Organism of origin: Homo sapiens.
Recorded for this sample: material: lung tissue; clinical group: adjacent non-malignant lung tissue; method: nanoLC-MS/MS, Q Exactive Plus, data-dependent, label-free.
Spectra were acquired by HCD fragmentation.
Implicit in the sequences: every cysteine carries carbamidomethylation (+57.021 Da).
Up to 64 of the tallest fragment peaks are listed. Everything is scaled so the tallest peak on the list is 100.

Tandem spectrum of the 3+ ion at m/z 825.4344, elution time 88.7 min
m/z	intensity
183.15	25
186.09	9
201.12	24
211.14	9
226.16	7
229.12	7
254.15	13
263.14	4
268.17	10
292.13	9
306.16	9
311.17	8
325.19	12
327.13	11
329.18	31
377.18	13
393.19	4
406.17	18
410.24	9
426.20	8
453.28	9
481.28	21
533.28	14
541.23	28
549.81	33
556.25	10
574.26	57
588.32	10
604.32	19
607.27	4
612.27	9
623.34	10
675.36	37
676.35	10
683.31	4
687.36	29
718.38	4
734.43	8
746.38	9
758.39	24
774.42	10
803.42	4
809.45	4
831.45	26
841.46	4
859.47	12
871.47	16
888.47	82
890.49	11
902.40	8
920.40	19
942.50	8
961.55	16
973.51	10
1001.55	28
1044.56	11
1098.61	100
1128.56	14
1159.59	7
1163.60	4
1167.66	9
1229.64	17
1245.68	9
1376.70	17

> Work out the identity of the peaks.
377.18 y4, 604.32 y6, 675.36 y7, 774.42 y8, 831.45 y9, 888.47 y10, 1001.55 y11, 1098.61 y12, 549.81 y12^2, 1245.68 y13, 623.34 y13^2, 292.13 b3, 533.28 b6, 746.38 b9, 859.47 b10, 973.51 b12, 1044.56 b13, 1229.64 b15, 1376.70 b16, 841.46 b10-18, 183.15 int. PL-28, 186.09 int. GQ, 211.14 int. PL, 268.17 int. PLG, 325.19 int. PLGG

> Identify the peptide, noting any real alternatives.
YGAAGLGGVLGGAGQFPLGGVAARPGFG (confident)

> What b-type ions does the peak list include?
b3, b6, b9, b10, b12, b13, b15 and b16.